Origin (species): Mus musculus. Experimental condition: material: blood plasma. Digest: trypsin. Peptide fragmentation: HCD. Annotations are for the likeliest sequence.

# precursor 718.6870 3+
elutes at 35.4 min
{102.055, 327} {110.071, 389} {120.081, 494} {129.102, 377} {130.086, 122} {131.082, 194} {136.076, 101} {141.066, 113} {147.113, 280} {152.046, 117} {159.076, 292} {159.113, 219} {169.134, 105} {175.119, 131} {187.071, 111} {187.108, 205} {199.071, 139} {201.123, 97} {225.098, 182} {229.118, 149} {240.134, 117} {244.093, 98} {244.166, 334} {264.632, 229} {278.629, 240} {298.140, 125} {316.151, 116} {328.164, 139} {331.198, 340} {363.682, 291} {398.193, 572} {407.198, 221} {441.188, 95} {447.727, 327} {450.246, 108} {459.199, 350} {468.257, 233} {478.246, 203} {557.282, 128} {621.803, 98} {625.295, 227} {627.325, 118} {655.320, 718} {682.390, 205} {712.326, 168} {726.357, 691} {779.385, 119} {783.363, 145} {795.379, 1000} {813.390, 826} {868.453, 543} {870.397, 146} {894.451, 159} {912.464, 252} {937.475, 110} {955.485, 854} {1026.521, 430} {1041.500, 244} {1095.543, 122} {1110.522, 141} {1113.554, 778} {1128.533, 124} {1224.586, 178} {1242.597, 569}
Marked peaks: y1 at 147.113, y2 at 244.166, y3 at 331.198, y4 at 468.257, y6 at 682.390, y8 at 868.453, y9 at 955.485, y9²⁺ at 478.246, y10 at 1026.521, y11 at 1113.554, y11²⁺ at 557.282, y12 at 1242.597, y12²⁺ at 621.803, b2 at 225.098, b4 at 459.199, b5²⁺ at 278.629, b6 at 655.320, b6²⁺ at 328.164, b7 at 726.357, b7²⁺ at 363.682, b8 at 813.390, b8²⁺ at 407.198, b9 at 912.464, b10 at 1041.500, b11 at 1128.533, y1-H2O at 129.102, y1-NH3 at 130.086, y4-H2O at 450.246, y9-H2O at 937.475, y11-H2O at 1095.543, y12-H2O at 1224.586, b4-H2O at 441.188, b8-H2O at 795.379, b8-H2O²⁺ at 398.193, b9-H2O at 894.451, b9-H2O²⁺ at 447.727, b11-H2O at 1110.522, a6 at 627.325, int(AS-CO) at 131.082, int(AS-H2O) at 141.066, int(AS) at 159.076, int(SV-CO) at 159.113, int(GE) at 187.071, int(SV) at 187.108, int(VE-CO) at 201.123, int(VE) at 229.118, int(SVE-H2O) at 298.140, int(SVE) at 316.151, imm(E) at 102.055, imm(H) at 110.071, imm(F) at 120.081
Interpretation: H(ox)AFSPVASVESASGETLHSPK
Posterior probability: 75%
Not ruled out: none found
Observed mass: 2153.039 Da